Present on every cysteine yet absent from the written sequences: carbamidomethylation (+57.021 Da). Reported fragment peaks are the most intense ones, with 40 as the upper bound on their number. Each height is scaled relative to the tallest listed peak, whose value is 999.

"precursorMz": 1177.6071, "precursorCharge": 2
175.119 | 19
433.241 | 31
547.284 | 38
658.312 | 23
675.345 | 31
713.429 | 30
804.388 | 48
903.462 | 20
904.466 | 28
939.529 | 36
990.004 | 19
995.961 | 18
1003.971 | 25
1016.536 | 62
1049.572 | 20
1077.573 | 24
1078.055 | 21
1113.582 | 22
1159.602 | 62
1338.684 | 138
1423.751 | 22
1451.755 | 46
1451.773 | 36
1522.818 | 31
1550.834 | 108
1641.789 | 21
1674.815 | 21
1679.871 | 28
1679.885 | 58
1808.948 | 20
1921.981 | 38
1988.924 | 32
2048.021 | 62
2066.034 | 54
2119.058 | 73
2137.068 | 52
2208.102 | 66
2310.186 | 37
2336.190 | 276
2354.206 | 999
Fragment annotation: {"prec": 2354.206, "b12": 1338.684, "b14": 1550.834, "b20-18": 2119.058, "b21": 2208.102, "y10": 1016.536, "b19-18": 2048.021, "b19": 2066.034, "b20": 2137.068, "y8": 804.388, "b13": 1451.755, "y6": 547.284, "b17": 1921.981, "b9": 939.529, "y5": 433.241, "y7": 675.345, "b7": 713.429, "b15": 1679.871, "b16^2+": 904.466, "y7-17": 658.312, "y15": 1641.789, "y9": 903.462, "b18^2+": 990.004}
Leading candidate: TVTVGVRPEHFDIVEQNGSAAK - 99%
Chemical formula: C102H164N30O34
Theoretical neutral mass: 2353.2026 Da
Precursor error: -1.3 ppm
Protein: Trehalose import ATP-binding protein SugC (sugC, A0ABY3Z1V3)
Position in protein: 277-298
Organism: Streptomyces rimosus
Neutral mass: 2353.200 Da

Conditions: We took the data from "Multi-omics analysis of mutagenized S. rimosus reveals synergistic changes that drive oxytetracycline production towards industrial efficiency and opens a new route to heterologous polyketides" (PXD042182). The sample was sourced from Streptomyces rimosus subsp. rimosus. The sample: material: cells. Digestion protease: trypsin. Instrument: Q Exactive HF. Where isotope peaks gave a fragment's charge, it was converted to its singly charged m/z.